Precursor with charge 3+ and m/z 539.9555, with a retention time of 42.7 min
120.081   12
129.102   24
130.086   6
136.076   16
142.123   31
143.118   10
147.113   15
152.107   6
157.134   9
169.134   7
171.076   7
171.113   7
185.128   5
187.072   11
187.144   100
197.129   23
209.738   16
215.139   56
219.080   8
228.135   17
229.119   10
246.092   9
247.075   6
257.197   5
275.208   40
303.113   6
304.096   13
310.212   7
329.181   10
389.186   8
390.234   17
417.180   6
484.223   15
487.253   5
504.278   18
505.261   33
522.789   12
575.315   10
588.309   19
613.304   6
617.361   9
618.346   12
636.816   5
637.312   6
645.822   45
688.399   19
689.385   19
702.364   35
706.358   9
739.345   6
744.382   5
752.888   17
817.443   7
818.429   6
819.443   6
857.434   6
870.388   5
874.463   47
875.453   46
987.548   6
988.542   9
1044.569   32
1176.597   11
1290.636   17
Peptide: ITLN(deam)MGLGEAINDKK
How sure: high
Other candidates: nothing close
Modified residues: deamidation on N4
Theoretical neutral mass: 1616.8444 Da
Intensity explained: 69%
Source protein: Large ribosomal subunit protein uL5 (rplE, Q0K631)
Position in protein: 35-49
Organism: Cupriavidus necator
Annotated peaks:
y1-18 129.102
y1-17 130.086
internal GL-28 143.118
y1 147.113
internal AI-28 157.134
internal GL 171.113
internal AI 185.128
internal GE 187.072
a2 187.144
b2-18 197.129
b2 215.139
internal N(deam)M-28 219.080
internal IN 228.135
internal LN(deam) 229.119
internal N(deam)M 247.075
y2-18 257.197
y2 275.208
internal N(deam)MG 304.096
b3-18 310.212
y3 390.234
internal LN(deam)MG 417.180
y4-17 487.253
y4 504.278
y10^2+ 522.789
y11^2+ 588.309
b6-18 613.304
y5 617.361
y12-18^2+ 636.816
y12-17^2+ 637.312
y12^2+ 645.822
y6 688.399
y13^2+ 702.364
y14^2+ 752.888
y7 817.443
y8-17 857.434
y8 874.463
y9 987.548
y10 1044.569
y12 1290.636

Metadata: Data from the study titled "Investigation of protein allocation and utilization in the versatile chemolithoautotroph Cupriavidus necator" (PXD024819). Taxon: Cupriavidus necator H16. Sample details: strain: H16 (DSM 428); genome: GCA_000009285.2; material: whole cells; setting: chemostat steady state; medium: minimal medium, ammonium limitation (fructose carbon source); dilution rate: 0.20 per hour. The peptides result from digestion with trypsin. Acquired on Q Exactive HF with HCD.